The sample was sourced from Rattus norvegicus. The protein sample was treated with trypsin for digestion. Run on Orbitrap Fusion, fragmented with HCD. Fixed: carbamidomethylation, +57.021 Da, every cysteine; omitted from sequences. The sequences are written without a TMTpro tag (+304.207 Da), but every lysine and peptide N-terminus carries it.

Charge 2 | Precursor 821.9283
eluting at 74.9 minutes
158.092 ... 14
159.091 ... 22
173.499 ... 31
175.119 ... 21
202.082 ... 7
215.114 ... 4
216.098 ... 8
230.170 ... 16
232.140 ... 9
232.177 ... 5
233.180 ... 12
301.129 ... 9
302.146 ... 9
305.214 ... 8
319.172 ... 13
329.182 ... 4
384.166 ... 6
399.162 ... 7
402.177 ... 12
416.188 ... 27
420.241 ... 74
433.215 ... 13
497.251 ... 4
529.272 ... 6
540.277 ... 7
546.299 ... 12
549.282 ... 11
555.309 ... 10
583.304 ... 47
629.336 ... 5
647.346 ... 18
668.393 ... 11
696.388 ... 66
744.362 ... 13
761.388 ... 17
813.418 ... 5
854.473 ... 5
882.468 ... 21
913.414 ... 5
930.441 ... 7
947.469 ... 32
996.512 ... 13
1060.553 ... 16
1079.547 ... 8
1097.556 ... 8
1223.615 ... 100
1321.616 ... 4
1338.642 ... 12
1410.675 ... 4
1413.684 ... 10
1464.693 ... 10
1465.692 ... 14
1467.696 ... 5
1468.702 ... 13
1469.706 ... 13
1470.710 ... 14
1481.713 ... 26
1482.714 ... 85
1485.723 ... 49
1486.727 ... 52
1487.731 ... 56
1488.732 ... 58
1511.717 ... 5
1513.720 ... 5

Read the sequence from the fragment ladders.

In neutral form, the 2+ precursor at m/z 821.9283 has a mass of 1641.842 Da.

y fragments, read from the C-terminus, starting with one water and one proton (19.018):
y1 175.119: +156.101 = R
y2 232.140: +57.021 = G
y3 319.172: +87.032 = S
y4 433.215: +114.043 = N
y5 546.299: +113.084 = L/I
y6 647.346: +101.047 = T
y7 761.388: +114.042 = N
y8 947.469: +186.081 = W
y9 1060.553: +113.084 = L/I
y10 1223.615: +163.062 = Y
Interval from the last y ion to the full peptide (MH+): 419.23 = D with the terminal +304.21

b series, reading in from the N-terminus, initial value a proton (1.007):
b1 420.241: +419.234 = D with the terminal +304.21
b2 583.304: +163.063 = Y
b3 696.388: +113.084 = L/I
b4 882.468: +186.080 = W
b5 996.512: +114.044 = N
b6 1097.556: +101.044 = T

For the matched peptide, DYIWNTLNSGR, the calculated mass is 1641.844 Da. The steps do not tell L from I, so the letters chosen there are not shown by the ladders.

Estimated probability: 99%
What each peak is: 158.092 y1-NH3; 159.091 Imm-W; 175.119 y1; 202.082 NS internal; 215.114 y2-NH3; 216.098 NT internal; 232.140 y2; 301.129 WN internal; 302.146 y3-NH3; 305.214 cleaved tag; 319.172 y3; 329.182 NTL internal; 384.166 WNT-H2O internal; 402.177 WNT internal; 416.188 y4-NH3; 420.241 b1; 433.215 y4; 529.272 y5-NH3; 546.299 y5; 555.309 a2; 583.304 b2; 629.336 y6-H2O; 647.346 y6; 668.393 a3; 696.388 b3; 744.362 y7-NH3; 761.388 y7; 813.418 p-NH3++; 854.473 a4; 882.468 b4; 930.441 y8-NH3; 947.469 y8; 996.512 b5; 1060.553 y9; 1079.547 b6-H2O; 1097.556 b6; 1223.615 y10